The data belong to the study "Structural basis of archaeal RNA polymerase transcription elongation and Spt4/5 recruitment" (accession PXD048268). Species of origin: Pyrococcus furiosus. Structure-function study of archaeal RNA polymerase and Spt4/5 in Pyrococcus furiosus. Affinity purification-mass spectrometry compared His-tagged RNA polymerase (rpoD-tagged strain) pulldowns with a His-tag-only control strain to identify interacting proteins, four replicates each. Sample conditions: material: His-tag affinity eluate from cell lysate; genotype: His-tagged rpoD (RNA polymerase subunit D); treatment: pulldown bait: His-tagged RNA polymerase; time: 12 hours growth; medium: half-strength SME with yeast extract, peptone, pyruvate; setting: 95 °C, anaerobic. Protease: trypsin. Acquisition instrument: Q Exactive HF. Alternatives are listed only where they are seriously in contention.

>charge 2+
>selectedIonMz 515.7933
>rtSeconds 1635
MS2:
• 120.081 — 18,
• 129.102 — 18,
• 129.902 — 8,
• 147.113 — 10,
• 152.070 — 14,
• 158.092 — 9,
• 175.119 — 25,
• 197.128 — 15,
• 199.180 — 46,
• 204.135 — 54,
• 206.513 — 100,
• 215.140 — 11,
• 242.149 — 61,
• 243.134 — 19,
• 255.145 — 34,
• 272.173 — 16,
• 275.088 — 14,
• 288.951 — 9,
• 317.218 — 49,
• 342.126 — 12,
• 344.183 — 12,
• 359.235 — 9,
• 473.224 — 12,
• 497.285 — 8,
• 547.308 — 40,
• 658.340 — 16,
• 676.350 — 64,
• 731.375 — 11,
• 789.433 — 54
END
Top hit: GAIIETEIGK
Estimated probability: 99%
Precursor mass error: +1.4 ppm
Share of listed intensity explained: 55%
Cleavages seen: 6 of 9
Protein match: Small ribosomal subunit protein eS8 (rps8e, Q8U1Y5)
Observed mass: 1029.572 Da
Order taken from the database: G1-I3, T6-E7
Identified fragments: 147.11 y1 | 204.14 y2 | 317.22 y3 | 547.31 y5 | 676.35 y6 | 789.43 y7 | 242.15 b3 | 129.10 y1-H2O | 658.34 y6-H2O | 215.14 internal-IE-CO | 243.13 internal-IE | 344.18 internal-IET | 473.22 internal-IETE